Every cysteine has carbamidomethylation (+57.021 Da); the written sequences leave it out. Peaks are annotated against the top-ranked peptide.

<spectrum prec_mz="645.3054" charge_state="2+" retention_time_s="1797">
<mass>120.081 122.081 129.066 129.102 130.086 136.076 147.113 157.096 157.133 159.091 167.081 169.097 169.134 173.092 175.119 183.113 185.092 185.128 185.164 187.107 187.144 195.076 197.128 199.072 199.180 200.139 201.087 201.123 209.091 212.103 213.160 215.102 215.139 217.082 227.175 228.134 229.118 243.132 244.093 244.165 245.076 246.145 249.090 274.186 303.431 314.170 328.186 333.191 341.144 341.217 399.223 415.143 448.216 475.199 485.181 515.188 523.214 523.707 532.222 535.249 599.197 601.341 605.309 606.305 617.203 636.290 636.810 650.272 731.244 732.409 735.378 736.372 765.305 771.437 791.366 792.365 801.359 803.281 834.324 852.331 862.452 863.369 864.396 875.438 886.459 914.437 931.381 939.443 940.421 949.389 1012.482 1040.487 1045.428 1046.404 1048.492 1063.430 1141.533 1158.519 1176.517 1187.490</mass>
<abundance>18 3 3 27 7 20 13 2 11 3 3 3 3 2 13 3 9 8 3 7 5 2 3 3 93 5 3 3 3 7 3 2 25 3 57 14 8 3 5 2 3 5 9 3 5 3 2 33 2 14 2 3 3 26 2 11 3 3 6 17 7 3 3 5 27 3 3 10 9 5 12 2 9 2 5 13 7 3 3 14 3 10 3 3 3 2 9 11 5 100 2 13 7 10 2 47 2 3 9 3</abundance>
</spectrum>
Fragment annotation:
* 147.113 = y1 +K
* 333.191 = y2 +W
* 448.216 = y3 +D
* 535.249 = y4 +S
* 650.272 = y5 +D
* 765.305 = y6 +D
* 852.331 = y7 +S
* 949.389 = y8 +P
* 475.199 = y8++
* 1063.430 = y9 +N
* 532.222 = y9++
* 1176.517 = y10 +L
* 227.175 = b2 +IL
* 341.217 = b3 +N
* 129.102 = y1-H2O
* 130.086 = y1-NH3
* 834.324 = y7-H2O
* 931.381 = y8-H2O
* 1045.428 = y9-H2O
* 1046.404 = y9-NH3
* 523.214 = y9-H2O++
* 523.707 = y9-NH3++
* 1158.519 = y10-H2O
* 199.180 = a2
* 636.290 = parent-H2O++
* 157.096 = internal PS-CO
* 167.081 = internal PS-H2O
* 185.092 = internal PS
* 200.139 = internal LN-CO
* 212.103 = internal NP
* 228.134 = internal LN
* 415.143 = internal PSDD
* 617.203 = internal PSDDSD
* 159.091 = imm(W)
Ranked matches:
1. ILNPSDDSDWK | very strong, 99%
Molecular formula: C56H84N14O21
Monoisotopic mass: 1288.5935 Da
Bonds covered: 10 of 10
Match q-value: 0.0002
Source protein: Uncharacterized protein (AWC38_SpisGene5899, A0A2B4SJ17)
Protein positions: 30-40
Organism: Stylophora pistillata
Observed mass: 1288.596 Da

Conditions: Sample source (organism): Stylophora pistillata. Sample conditions: material: whole body tissue; treatment: seawater pCO2 ~940 ppm; time: 62 days; medium: seawater at 28 C; method: Q Exactive HF, label-free. Digested with trypsin. Note that fragmentation was by HCD.